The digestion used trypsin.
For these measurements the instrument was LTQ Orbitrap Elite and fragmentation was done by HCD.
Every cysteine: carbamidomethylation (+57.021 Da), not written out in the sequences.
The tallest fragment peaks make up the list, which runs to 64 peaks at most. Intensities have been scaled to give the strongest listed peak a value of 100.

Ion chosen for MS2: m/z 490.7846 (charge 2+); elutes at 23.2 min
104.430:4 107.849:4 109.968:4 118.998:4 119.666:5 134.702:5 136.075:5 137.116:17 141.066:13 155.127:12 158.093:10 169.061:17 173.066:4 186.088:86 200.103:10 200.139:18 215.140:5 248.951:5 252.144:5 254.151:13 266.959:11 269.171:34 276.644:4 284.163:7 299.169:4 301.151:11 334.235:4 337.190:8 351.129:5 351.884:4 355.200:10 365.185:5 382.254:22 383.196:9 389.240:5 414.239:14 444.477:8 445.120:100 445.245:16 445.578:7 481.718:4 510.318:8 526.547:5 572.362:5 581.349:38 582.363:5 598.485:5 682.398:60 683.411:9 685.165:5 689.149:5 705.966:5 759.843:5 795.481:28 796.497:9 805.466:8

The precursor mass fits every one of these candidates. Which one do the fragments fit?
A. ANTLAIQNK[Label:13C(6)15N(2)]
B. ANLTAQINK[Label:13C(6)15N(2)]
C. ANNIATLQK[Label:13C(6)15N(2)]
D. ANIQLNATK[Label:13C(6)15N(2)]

B. Counting the matched b and y ions gives 6 for A, 9 for B, 3 for C and 5 for D.

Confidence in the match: high
Fragment annotation: y1-H2O 137.116, y1 155.127, a2 158.093, b2-NH3 169.061, b2 186.088, int. AQ 200.103, int. LT 215.140, y2-NH3 252.144, y2 269.171, b3 299.169, int. TAQ 301.151, y3 382.254, b4-NH3 383.196, y7-H2O++ 389.240, y4 510.318, y5 581.349, y6 682.398, y7 795.481